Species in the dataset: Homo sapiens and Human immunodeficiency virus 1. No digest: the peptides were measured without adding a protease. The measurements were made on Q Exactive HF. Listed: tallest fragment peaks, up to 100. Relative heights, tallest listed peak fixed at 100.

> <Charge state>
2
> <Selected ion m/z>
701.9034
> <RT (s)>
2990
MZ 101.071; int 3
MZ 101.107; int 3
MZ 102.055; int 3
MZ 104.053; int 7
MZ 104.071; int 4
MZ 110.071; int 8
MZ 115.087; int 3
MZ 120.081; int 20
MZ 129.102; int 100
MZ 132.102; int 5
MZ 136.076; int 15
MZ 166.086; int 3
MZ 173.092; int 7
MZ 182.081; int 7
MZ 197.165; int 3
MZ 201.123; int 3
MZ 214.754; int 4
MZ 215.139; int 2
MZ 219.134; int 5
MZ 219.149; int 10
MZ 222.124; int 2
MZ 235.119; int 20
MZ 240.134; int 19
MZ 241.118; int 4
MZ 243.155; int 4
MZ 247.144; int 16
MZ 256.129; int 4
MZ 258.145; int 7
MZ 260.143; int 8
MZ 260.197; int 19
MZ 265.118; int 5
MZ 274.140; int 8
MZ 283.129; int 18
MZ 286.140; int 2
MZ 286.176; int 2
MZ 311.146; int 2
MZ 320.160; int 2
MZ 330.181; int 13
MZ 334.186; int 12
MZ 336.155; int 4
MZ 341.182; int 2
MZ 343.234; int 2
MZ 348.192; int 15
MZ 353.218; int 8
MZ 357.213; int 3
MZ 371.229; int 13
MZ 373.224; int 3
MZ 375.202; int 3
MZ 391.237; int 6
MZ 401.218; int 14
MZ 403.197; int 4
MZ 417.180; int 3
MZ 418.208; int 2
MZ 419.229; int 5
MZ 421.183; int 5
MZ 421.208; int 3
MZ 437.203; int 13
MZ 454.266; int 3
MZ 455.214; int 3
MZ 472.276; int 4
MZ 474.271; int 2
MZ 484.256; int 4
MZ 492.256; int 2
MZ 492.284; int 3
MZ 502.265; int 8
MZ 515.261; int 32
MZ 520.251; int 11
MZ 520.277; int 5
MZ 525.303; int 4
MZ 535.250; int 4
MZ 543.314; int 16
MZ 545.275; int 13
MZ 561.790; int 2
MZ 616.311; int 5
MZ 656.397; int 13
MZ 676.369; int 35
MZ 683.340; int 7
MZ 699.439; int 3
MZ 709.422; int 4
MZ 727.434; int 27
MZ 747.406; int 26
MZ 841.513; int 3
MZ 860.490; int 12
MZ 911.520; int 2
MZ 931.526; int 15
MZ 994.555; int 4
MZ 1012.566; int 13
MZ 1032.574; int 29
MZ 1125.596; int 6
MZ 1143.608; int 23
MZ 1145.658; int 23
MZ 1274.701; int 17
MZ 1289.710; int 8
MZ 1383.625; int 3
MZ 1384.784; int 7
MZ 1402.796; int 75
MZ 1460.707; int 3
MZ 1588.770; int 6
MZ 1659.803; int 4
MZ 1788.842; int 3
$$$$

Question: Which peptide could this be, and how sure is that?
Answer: KEITALAPSTMKI
ID confidence: 99%
Next best: none close

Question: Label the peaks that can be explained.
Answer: 1402.796 = parent, 676.369 = y6, 1032.574 = y10, 727.434 = b7, 747.406 = y7, 1143.608 = b11, 1145.658 = y11, 240.134 = b2-H2O, 260.197 = y2, 1274.701 = y12, 543.314 = b5, 931.526 = y9, 656.397 = b6, 1012.566 = b10, 545.275 = int(PSTMK), 371.229 = b3, 860.490 = y8, 353.218 = b3-H2O, 258.145 = b2, 104.053 = Imm-M, 1125.596 = b11-H2O, 391.237 = y3, 132.102 = y1, 709.422 = b7-H2O, 241.118 = b2-NH3, 994.555 = b10-H2O, 256.129 = int(APS), 472.276 = b4, 525.303 = b5-H2O, 373.224 = y3-H2O, 417.180 = int(PSTM), 454.266 = b4-H2O, 102.055 = Imm-E, 492.284 = y4, 699.439 = a7, 101.107 = a1, 357.213 = int(TALA), 286.140 = int(PST), 911.520 = b9, 286.176 = int(ITA), 343.234 = a3, 474.271 = y4-H2O